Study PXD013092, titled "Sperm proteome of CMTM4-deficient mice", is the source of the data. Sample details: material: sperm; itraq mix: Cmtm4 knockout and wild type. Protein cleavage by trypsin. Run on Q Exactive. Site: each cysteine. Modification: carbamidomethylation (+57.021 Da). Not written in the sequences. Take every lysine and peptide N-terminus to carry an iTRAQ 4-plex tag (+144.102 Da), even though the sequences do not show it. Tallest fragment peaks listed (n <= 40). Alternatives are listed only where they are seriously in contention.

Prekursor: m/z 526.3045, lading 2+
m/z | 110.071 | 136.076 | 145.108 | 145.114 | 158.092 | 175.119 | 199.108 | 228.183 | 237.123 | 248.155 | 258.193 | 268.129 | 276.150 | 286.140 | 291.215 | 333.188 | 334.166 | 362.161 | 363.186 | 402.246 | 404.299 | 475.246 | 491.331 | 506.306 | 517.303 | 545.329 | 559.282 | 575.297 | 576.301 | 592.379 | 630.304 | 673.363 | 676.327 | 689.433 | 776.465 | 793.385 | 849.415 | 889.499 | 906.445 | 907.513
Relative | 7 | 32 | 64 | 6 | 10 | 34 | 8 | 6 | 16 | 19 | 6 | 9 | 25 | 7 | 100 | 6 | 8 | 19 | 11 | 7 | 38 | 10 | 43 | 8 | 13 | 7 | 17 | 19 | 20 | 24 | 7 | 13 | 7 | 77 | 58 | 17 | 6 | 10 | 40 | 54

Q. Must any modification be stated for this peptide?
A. Nope.

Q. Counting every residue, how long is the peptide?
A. Number of residues: 7.

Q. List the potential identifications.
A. MSPTSLK
Match confidence: 0.99
Alternative assignments: -

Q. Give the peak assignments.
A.
mz,ion
145.11,whole tag
199.11,int(PT)
248.16,a1
268.13,int(SPT-18)
276.15,b1
286.14,int(SPT)
291.22,y1
363.19,b2
404.30,y2
491.33,y3
517.30,precursor-18^2+
592.38,y4
630.30,b5-18
689.43,y5
776.47,y6

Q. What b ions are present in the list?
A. b1 and b2.

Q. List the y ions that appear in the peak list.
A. y1, y2, y3, y4, y5 and y6.

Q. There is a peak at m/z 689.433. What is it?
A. The peak at m/z 689.433 is the ion y5, which here means the last 5 residues (PTSLK), charge 1+.